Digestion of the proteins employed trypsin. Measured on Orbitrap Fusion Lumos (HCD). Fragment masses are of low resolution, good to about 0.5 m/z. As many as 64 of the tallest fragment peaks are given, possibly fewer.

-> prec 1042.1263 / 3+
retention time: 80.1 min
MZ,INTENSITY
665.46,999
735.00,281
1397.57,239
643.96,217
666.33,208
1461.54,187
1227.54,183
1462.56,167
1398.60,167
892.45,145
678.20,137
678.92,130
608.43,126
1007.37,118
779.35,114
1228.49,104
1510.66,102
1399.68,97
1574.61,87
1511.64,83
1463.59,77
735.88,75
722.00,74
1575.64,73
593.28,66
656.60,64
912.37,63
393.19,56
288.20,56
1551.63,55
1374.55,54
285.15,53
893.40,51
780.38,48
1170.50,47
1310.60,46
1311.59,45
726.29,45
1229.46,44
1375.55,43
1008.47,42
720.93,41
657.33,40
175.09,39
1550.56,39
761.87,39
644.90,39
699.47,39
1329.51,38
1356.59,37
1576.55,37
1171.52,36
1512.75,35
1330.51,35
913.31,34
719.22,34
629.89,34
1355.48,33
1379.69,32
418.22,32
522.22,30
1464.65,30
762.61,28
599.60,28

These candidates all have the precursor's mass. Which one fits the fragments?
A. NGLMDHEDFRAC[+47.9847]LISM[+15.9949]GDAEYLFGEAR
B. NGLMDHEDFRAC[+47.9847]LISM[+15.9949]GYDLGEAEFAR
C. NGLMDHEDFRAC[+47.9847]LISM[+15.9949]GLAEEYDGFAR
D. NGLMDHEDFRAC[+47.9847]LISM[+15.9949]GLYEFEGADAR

B, namely NGLMDHEDFRAC[+47.9847]LISM[+15.9949]GYDLGEAEFAR.

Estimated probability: 0.85
Fragment assignments: y1 at 175.09; b3 at 285.15; y3 at 393.19; y4 at 522.22; y5 at 593.28; b10^2 at 608.43; b11^2 at 643.96; b12^2 at 719.22; y7 at 779.35; y7+i at 780.38; y8 at 892.45; y8+i at 893.40; b8 at 912.37; b8+i at 913.31; y9 at 1007.37; y9+i at 1008.47; y10 at 1170.50; y10+i at 1171.52; y11 at 1227.54; y11+i at 1228.49; y12-H2O at 1356.59; y12 at 1374.55; y12+i at 1375.55; y13 at 1461.54; y13+i at 1462.56; b13 at 1550.56; y14 at 1574.61; y14+i at 1575.64